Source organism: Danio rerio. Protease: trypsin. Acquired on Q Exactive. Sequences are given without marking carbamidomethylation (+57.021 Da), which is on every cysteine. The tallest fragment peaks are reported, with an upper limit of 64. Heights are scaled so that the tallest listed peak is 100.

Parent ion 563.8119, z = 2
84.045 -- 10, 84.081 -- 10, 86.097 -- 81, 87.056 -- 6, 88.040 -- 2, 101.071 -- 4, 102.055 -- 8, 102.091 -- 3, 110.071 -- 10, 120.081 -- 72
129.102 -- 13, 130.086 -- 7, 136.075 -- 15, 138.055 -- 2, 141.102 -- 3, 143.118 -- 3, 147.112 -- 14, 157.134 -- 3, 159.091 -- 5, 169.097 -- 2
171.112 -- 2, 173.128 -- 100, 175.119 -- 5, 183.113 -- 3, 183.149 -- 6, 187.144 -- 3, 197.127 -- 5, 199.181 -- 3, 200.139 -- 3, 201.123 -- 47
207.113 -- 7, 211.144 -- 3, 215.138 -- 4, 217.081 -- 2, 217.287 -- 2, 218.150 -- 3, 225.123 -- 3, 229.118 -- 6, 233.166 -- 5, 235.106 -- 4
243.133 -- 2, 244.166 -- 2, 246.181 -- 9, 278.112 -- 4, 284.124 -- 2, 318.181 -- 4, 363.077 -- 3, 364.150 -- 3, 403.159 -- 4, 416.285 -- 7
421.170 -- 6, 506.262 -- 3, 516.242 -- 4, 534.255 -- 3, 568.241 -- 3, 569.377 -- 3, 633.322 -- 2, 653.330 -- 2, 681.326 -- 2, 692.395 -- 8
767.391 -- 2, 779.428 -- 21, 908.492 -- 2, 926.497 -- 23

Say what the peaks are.
84.045 → imm(E-18)
84.081 → imm(K-17)
86.097 → imm(L/I)
102.055 → imm(E)
120.081 → imm(F)
129.102 → y1-18
130.086 → y1-17
143.118 → internal GI-28
147.112 → y1
171.112 → internal GI
173.128 → a2
183.113 → b2-18
201.123 → b2
207.113 → internal FS-28
217.081 → internal SE
235.106 → internal FS
246.181 → y2
318.181 → internal FGI
364.150 → internal FSE
416.285 → y4
421.170 → internal SEFG
692.395 → y6
779.428 → y7
908.492 → y8-18
926.497 → y8

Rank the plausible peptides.
SLFSEFGIVK (confidence 99%)

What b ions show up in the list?
b2.

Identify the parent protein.
RNA binding motif protein 4.2 (rbm4.2, Q803F7), residues 20 to 29.